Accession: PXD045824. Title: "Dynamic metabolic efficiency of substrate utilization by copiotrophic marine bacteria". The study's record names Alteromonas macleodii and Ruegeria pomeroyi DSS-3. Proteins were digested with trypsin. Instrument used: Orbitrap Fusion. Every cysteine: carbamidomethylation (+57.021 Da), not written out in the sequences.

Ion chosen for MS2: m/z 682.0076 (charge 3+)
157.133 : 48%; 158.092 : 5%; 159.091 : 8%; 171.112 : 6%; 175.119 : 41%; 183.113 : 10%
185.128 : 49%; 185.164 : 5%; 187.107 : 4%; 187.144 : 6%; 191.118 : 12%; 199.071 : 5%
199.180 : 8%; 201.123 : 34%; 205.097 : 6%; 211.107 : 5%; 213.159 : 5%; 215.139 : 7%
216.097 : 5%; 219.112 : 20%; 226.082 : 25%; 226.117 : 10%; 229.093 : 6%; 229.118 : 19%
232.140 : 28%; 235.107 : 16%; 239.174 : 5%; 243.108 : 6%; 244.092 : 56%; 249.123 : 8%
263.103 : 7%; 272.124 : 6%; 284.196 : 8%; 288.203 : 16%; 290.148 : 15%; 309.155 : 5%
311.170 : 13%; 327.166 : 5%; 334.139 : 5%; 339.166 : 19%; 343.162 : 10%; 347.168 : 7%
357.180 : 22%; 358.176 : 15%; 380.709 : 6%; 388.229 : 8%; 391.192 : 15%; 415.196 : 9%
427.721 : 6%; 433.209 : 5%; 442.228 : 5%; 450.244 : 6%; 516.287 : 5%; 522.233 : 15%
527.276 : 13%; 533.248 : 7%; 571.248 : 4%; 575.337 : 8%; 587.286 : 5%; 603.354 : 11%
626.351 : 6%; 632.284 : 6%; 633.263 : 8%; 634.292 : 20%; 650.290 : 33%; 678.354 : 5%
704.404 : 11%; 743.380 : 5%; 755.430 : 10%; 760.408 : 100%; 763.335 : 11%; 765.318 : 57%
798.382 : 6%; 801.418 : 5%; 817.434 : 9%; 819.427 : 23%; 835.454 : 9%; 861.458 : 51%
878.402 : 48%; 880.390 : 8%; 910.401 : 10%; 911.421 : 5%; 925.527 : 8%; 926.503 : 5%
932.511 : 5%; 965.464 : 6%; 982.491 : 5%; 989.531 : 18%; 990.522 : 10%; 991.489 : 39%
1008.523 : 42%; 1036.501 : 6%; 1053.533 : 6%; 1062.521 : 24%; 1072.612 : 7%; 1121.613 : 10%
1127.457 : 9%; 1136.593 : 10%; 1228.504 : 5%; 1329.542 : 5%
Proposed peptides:
#1 ALVGDAVNNQALIDQMTDR, probability 99%
Chemical formula: C84H142N26O31S; Calculated mass: 2043.0055 Da; Share of listed intensity explained: 37%; Backbone bonds with an ion: 13 of 18; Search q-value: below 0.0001; Protein: Transcription antitermination protein NusB (nusB, Q5LSK4); Residues: 69-87; Observed mass: 2043.001 Da; Order taken from the database: A1-L2, G4-A6, N8-Q10
Assignments: 765.32 -> y6, 244.09 -> GDA internal, 185.13 -> b2, 878.40 -> y7, 157.13 -> a2, 175.12 -> y1, 991.49 -> y8, 650.29 -> y5, 1062.52 -> y9, 391.19 -> y3, 522.23 -> y4, 290.15 -> y2, 527.28 -> b6, 343.16 -> VGDA internal, 633.26 -> y5-NH3, 284.20 -> b3, 272.12 -> VGD internal, 965.46 -> b10-NH3, 1036.50 -> b11-NH3, 626.35 -> b7, 632.28 -> y5-H2O, 1053.53 -> b11, 158.09 -> y1-NH3, 982.49 -> b10, 587.29 -> y10-NH3++